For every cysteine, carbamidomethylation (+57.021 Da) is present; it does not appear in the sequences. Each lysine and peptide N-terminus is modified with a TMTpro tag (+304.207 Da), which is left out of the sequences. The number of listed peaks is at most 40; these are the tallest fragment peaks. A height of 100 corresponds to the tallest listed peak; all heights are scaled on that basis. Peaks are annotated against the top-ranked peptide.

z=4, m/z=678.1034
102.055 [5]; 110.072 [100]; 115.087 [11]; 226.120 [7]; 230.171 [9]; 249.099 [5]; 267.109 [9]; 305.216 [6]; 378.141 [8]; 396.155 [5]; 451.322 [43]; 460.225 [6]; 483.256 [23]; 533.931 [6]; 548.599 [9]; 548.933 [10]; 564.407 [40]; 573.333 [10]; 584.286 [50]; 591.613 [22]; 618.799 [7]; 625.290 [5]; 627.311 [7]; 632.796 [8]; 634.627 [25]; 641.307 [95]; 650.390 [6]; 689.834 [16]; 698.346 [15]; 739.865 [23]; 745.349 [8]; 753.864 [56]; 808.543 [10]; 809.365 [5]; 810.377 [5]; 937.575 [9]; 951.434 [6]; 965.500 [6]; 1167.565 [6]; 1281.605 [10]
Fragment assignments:
y1 +K	451.32
y2 +L	564.41
y5 +EML	937.58
b5	965.50
b5++	483.26
b7 +SD	1167.57
b7++	584.29
b8 +N	1281.61
b8++	641.31
b9++ +P	689.83
b10++ +Q	753.86
b11+++ +H	548.60
b12+++ +E	591.61
b13++ +E	951.43
b13+++	634.63
b2-NH3	573.33
b8-NH3++	632.80
b10-NH3++	745.35
internal-PQ	226.12
internal-HE-H2O	249.10
internal-HE	267.11
internal-HEE-H2O	378.14
internal-HEE	396.16
Imm-E	102.06
Imm-H	110.07
cleaved tag	305.22
b11+++ isotope	548.93
Best match: REPYDSDNPQHEEMLLK [99%]
Modifications: only the fixed ones | Precursor error: +4.4 ppm | From protein: ELMO domain-containing protein 1 (Elmod1, Q3V1U8) | Protein positions: 124-140

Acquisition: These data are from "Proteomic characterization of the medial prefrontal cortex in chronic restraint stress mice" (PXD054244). The sample comes from Mus musculus. The sample: material: medial prefrontal cortex. The enzyme used for digestion was trypsin. These spectra were measured on Orbitrap Fusion Lumos.